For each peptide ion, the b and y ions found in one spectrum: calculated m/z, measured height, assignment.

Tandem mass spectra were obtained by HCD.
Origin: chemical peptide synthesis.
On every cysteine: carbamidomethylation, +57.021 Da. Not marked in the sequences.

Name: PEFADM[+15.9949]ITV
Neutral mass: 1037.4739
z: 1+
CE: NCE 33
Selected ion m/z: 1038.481
219.13:5.00 y2
227.10:99.02 b2
374.17:87.99 b3
445.21:39.99 b4
479.25:3.00 y4
560.24:100.00 b5
707.27:47.00 b6
820.35:9.00 b7
921.40:2.00 b8
$$$$

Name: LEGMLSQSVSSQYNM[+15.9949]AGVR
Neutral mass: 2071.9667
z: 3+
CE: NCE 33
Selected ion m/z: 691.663
175.12:76.37 y1
243.13:59.91 b2
274.19:26.68 y2
300.16:74.46 b3
331.21:55.57 y3
332.17:10.89 y6^2
402.25:56.59 y4
431.20:31.54 b4
544.28:16.75 b5
549.28:34.96 y5
663.32:100.00 y6
759.37:9.52 b7
826.39:97.02 y7
846.40:16.19 b8
954.45:39.94 y8
1041.48:41.46 y9
1128.51:71.29 y10
1314.61:12.43 y12
$$$$

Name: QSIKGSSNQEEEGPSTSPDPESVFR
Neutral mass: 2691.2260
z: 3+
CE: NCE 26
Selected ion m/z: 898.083
175.12:6.00 y1
216.10:5.00 b2
322.19:11.00 y2
329.18:4.00 b3
367.70:6.00 y6^2
401.71:2.00 b8^2
421.26:4.00 y3
457.28:1.00 b4
465.74:4.00 b9^2
473.74:13.00 y8^2
508.29:9.00 y4
517.25:5.00 y9^2
530.26:5.00 b10^2
594.78:7.00 b11^2
601.33:2.00 b6
659.30:5.00 b12^2
659.82:34.01 y12^2
687.81:5.00 b13^2
688.33:20.00 y13^2
734.38:77.00 y6
752.85:3.00 y14^2
779.85:2.00 b15^2
802.41:3.00 b8
849.41:6.00 y7
873.89:2.00 b17^2
930.46:5.00 b9
946.46:100.00 y8
1033.49:50.98 y9
1046.46:2.00 y19^2
1059.51:6.00 b10
1134.54:22.00 y10
1188.55:8.00 b11
1221.57:8.00 y11
1239.07:1.00 y23^2
1282.59:3.00 y24^2
1317.59:14.00 b12
1318.63:30.00 y12
1374.61:12.00 b13
1375.65:25.00 y13
1504.69:6.00 y14
1633.73:2.00 y15
1746.78:2.00 b17
$$$$

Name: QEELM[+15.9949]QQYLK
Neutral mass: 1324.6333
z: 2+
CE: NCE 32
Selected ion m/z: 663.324
147.11:100.00 y1
258.11:25.93 b2
260.20:51.86 y2
387.15:14.82 b3
413.71:3.70 y6^2
423.26:41.97 y3
470.25:6.17 y7^2
500.24:7.41 b4
551.32:19.75 y4
679.38:37.04 y5
775.33:4.94 b6
826.41:43.21 y6
939.50:18.52 y7
1068.54:27.15 y8
1179.54:4.94 b9
1197.58:3.70 y9
$$$$

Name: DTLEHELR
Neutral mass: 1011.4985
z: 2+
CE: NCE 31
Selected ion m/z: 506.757
175.12:50.98 y1
217.08:39.99 b2
277.66:27.00 y4^2
288.20:38.99 y2
330.17:6.00 b3
342.18:16.00 y5^2
398.72:54.98 y6^2
417.25:26.00 y3
449.24:39.99 y7^2
459.21:6.00 b4
554.30:100.00 y4
596.27:7.00 b5
683.35:97.02 y5
725.31:9.00 b6
796.43:48.00 y6
$$$$

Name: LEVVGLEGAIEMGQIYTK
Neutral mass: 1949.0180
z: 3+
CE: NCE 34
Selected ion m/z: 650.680
147.11:43.63 y1
243.13:100.00 b2
248.16:39.53 y2
342.20:30.64 b3
411.22:67.09 y3
498.29:14.81 b5
524.31:28.52 y4
611.38:11.13 b6
670.33:15.87 y12^2
709.39:75.88 y6
797.44:27.61 b8
840.43:58.94 y7
868.48:20.62 b9
969.47:66.89 y8
1082.56:14.95 y9
1210.61:12.65 y11
$$$$

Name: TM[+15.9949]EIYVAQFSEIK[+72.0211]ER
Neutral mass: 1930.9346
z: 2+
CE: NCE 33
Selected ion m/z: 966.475
175.12:20.17 y1
249.09:52.59 b2
304.16:5.25 y2
378.13:63.82 b3
491.22:21.23 b4
504.28:12.81 y3
617.36:14.06 y4
654.28:6.20 b5
746.40:6.06 y5
753.35:1.62 b6
833.44:24.04 y6
980.50:36.89 y7
1108.56:34.72 y8
1179.60:100.00 y9
1278.67:57.32 y10
1441.73:75.39 y11
1554.82:12.51 y12
1683.86:11.36 y13
$$$$

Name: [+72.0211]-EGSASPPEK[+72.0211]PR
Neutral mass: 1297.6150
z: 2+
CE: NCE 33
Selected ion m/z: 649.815
175.12:31.91 y1
259.09:3.27 b2
272.17:100.00 y2
417.16:14.23 b4
472.29:80.08 y3
601.25:13.15 b6
601.33:69.19 y4
$$$$

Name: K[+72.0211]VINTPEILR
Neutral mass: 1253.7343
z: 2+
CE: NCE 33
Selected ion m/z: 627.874
175.12:68.02 y1
288.20:4.78 y2
300.19:29.08 b2
401.29:4.28 y3
413.28:7.89 b3
527.32:2.71 b4
530.33:1.40 y4
627.38:31.67 y5
728.43:15.99 y6
842.47:45.63 y7
955.56:100.00 y8
1054.63:14.98 y9
$$$$

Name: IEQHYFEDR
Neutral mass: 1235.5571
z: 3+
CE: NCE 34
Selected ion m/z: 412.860
175.12:78.96 y1
243.13:3.99 b2
290.15:33.86 y2
419.19:17.35 y3
433.69:28.88 y6^2
566.26:66.21 y4
729.32:100.00 y5
866.38:32.98 y6
$$$$

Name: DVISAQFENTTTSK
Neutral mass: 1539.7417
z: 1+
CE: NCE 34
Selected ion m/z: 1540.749
215.10:34.01 b2
234.14:13.00 y2
328.19:39.99 b3
335.19:30.00 y3
415.22:28.00 b4
436.24:38.99 y4
486.26:24.00 b5
537.29:47.00 y5
614.31:32.01 b6
651.33:100.00 y6
761.38:37.01 b7
780.37:60.01 y7
890.43:20.00 b8
927.44:66.99 y8
1055.50:22.00 y9
1105.52:13.00 b10
1126.54:22.00 y10
1213.57:22.00 y11
1326.65:7.00 y12
$$$$

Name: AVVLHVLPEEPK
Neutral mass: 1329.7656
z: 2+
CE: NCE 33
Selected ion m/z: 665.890
147.11:23.02 y1
171.11:41.14 b2
244.17:100.00 y2
270.18:50.59 b3
373.21:5.29 y3
383.27:7.01 b4
474.76:41.06 y8^2
502.25:2.15 y4
520.32:38.28 b5
531.30:13.45 y9^2
580.84:12.84 y10^2
599.30:67.82 y5
619.39:45.90 b6
712.39:44.46 y6
732.48:31.98 b7
811.46:42.09 y7
948.51:55.52 y8
958.57:4.14 b9
1061.60:19.91 y9
1087.61:16.47 b10
1160.67:4.67 y10
$$$$

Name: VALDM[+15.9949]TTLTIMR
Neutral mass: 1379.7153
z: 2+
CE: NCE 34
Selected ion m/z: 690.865
171.11:73.78 b2
175.12:45.12 y1
284.20:7.58 b3
306.16:24.52 y2
399.22:8.62 b4
419.24:19.21 y3
491.76:3.51 y8^2
520.29:49.61 y4
549.27:2.22 y9^2
633.38:44.12 y5
641.33:46.02 y11^2
734.42:71.29 y6
835.47:100.00 y7
982.51:38.06 y8
1097.53:71.00 y9
1210.62:23.28 y10
1281.65:5.70 y11
$$$$